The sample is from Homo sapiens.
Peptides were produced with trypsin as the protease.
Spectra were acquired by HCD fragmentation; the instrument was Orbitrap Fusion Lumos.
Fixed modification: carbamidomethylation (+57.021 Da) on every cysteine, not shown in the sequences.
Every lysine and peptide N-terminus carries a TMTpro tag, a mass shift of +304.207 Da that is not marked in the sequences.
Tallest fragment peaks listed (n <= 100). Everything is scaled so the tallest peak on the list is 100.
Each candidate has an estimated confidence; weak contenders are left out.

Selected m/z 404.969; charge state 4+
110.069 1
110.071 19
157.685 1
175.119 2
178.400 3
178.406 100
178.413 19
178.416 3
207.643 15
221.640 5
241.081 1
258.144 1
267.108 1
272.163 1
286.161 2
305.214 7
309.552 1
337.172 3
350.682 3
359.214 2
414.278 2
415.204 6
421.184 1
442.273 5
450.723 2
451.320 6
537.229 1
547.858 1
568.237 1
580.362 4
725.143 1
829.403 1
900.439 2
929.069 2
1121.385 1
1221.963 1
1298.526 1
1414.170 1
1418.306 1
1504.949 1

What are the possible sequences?
HEEEAHEK
ID confidence: 99%

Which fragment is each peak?
110.071 [imm. H], 221.640 [b1^2+], 286.161 [b2^2+], 305.214 [intact tag], 350.682 [b3^2+], 359.214 [y3^2+], 414.278 [a1], 415.204 [b4^2+], 442.273 [b1], 450.723 [b5^2+], 451.320 [y1], 580.362 [y2], 829.403 [b4], 900.439 [b5]

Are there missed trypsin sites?
It has none.

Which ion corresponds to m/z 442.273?
You are looking at b1 at m/z 442.273, which corresponds to the first residue (H), charge 1+.